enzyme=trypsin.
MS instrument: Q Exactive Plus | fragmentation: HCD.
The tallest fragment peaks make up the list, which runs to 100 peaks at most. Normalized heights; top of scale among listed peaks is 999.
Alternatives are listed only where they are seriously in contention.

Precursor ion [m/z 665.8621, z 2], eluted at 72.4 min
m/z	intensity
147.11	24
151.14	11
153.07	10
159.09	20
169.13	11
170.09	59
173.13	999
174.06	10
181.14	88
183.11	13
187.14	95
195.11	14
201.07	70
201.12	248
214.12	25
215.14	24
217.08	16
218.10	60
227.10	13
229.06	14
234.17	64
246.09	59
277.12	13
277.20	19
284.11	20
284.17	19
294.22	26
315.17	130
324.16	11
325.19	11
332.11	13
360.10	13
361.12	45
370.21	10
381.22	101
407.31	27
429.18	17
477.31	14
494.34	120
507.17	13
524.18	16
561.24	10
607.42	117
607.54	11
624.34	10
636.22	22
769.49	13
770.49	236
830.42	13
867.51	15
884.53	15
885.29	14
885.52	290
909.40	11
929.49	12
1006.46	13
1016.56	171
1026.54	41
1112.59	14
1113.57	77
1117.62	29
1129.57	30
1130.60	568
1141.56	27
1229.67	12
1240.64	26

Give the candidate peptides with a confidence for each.
TVNMDYLSLLR[Label:13C(6)]
P(correct): 99%
Other contenders: nothing close

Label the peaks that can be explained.
173.13 = a2 | 181.14 = y1 | 183.11 = b2-H2O | 201.12 = b2 | 214.12 = int(VN) | 218.10 = int(NM-CO) | 246.09 = int(NM) | 277.20 = y2-NH3 | 294.22 = y2 | 315.17 = b3 | 361.12 = int(NMD) | 407.31 = y3 | 429.18 = b4-NH3 | 477.31 = y4-NH3 | 494.34 = y4 | 524.18 = int(NMDY) | 561.24 = b5 | 607.42 = y5 | 770.49 = y6 | 867.51 = y7-H2O | 885.52 = y7 | 1016.56 = y8 | 1112.59 = y9-H2O | 1113.57 = y9-NH3 | 1130.60 = y9 | 1229.67 = y10

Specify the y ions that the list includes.
y1, y2, y3, y4, y5, y6, y7, y8, y9 and y10.

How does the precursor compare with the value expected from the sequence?
The calculated m/z equals 665.8602; accordingly, the error equals +2.9 ppm.

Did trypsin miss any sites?
There are none.

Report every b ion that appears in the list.
b2, b3 and b5.